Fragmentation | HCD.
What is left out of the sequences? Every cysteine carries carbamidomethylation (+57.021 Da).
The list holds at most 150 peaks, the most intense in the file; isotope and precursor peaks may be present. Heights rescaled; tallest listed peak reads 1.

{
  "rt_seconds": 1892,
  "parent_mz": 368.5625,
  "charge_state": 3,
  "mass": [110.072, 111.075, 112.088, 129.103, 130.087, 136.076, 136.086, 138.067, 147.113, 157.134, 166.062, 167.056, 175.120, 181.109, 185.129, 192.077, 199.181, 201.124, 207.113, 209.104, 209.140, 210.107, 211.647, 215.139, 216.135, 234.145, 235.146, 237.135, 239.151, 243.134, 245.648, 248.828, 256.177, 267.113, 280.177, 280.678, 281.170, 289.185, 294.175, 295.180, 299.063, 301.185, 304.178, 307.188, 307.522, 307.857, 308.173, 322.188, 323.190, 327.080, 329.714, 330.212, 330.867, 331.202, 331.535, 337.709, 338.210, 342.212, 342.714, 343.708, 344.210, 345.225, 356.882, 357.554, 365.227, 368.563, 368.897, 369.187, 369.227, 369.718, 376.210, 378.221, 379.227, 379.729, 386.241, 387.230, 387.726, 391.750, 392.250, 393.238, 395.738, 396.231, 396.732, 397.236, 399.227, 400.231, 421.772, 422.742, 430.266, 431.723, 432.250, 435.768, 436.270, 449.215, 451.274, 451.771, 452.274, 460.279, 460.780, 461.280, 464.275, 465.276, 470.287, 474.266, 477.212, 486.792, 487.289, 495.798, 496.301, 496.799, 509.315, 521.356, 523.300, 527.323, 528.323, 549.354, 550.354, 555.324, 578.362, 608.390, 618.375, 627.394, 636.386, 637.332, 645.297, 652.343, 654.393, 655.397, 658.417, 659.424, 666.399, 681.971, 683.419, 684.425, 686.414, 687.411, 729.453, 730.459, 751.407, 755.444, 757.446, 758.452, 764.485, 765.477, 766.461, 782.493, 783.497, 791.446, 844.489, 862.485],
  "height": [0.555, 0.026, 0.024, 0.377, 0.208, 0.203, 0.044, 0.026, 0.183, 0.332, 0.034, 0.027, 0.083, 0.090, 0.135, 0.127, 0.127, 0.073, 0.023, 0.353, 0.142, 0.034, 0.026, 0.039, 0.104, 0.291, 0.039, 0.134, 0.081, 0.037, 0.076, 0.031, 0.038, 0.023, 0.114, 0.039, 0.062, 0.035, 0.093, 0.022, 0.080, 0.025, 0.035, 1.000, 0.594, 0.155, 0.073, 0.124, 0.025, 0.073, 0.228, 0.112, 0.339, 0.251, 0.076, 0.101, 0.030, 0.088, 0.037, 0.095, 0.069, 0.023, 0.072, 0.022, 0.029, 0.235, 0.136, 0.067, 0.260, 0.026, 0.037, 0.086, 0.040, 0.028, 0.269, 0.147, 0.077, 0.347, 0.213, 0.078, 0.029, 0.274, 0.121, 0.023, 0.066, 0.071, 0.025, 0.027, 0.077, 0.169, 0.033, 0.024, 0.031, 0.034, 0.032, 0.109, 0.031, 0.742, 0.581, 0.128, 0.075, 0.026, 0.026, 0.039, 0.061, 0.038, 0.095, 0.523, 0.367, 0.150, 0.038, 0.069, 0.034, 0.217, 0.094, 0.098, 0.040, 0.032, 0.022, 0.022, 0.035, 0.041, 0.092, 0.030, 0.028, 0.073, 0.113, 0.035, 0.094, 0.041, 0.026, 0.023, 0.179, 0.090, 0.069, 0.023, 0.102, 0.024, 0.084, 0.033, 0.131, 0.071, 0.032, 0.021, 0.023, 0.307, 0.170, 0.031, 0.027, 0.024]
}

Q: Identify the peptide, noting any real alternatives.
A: LAHVRPPVSK
Estimated probability: 99%

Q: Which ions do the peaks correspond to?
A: [(110.07, "imm(H)"), (111.08, "imm(H) iso1"), (112.09, "imm(R-NH3)"), (129.10, "y1-H2O+"), (130.09, "y1-NH3+"), (147.11, "y1+"), (157.13, "a2+"), (181.11, "AH-CO internal"), (185.13, "b2+"), (209.10, "AH internal"), (209.14, "HV-CO internal"), (210.11, "AH internal iso1"), (216.14, "y2-H2O+"), (234.15, "y2+"), (235.15, "y2+ iso1"), (237.14, "HV internal"), (256.18, "VR internal"), (280.18, "b5-H2O++"), (280.68, "b5-H2O++ iso1"), (289.19, "b5++"), (304.18, "b3-H2O+"), (307.19, "y8+++"), (307.52, "y8+++ iso1"), (307.86, "y8+++ iso2"), (308.17, "AHV internal"), (322.19, "b3+"), (323.19, "b3+ iso1"), (330.87, "y9+++"), (331.20, "y9+++ iso1"), (331.54, "y9+++ iso2"), (337.71, "b6++"), (338.21, "b6++ iso1"), (342.21, "y6++"), (342.71, "y6++ iso1"), (368.56, "parent+++"), (368.90, "parent+++ iso1"), (386.24, "b7++"), (391.75, "y7++"), (392.25, "y7++ iso1"), (393.24, "HVR internal"), (430.27, "y4+"), (435.77, "b8++"), (451.27, "y8-H2O++"), (451.77, "y8-NH3++"), (452.27, "y8-NH3++ iso1"), (460.28, "y8++"), (460.78, "y8++ iso1"), (461.28, "y8++ iso2"), (464.28, "AHVR internal"), (465.28, "AHVR internal iso1"), (470.29, "b9-H2O++"), (486.79, "y9-H2O++"), (487.29, "y9-NH3++"), (495.80, "y9++"), (496.30, "y9++ iso1"), (496.80, "y9++ iso2"), (509.32, "y5-H2O+"), (527.32, "y5+"), (528.32, "y5+ iso1"), (666.40, "y6-NH3+"), (683.42, "y6+"), (684.43, "y6+ iso1"), (764.49, "y7-H2O+"), (782.49, "y7+"), (783.50, "y7+ iso1")]